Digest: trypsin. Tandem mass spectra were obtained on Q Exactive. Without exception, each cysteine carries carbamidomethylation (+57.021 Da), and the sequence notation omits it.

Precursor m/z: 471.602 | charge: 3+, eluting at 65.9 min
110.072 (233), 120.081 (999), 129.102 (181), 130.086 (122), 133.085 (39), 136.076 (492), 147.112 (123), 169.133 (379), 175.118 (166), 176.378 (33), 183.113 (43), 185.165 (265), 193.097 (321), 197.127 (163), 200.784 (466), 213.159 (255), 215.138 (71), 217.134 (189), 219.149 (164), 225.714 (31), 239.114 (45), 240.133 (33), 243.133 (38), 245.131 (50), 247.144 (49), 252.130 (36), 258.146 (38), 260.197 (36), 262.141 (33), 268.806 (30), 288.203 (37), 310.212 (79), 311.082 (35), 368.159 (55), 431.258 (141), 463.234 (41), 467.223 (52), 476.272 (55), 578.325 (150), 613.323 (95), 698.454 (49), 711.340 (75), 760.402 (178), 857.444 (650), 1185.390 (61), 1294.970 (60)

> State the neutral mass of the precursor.
First m/z − 1.00728, then × 3: 1411.784 Da.

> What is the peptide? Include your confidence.
FPVLVPFHTLDK - high

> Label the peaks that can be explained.
110.072	H immonium
120.081	F immonium
129.102	y1-H2O
130.086	y1-NH3
147.112	y1
217.134	a2
245.131	b2
262.141	y2
310.212	internal-PVL
467.223	internal-HTLD
476.272	y4
613.323	y5
760.402	y6
857.444	y7

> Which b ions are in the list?
b2.

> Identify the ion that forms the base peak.
The ion at m/z 120.081 is F immonium, corresponding to the immonium ion of phenylalanine.

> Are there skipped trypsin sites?
None were missed.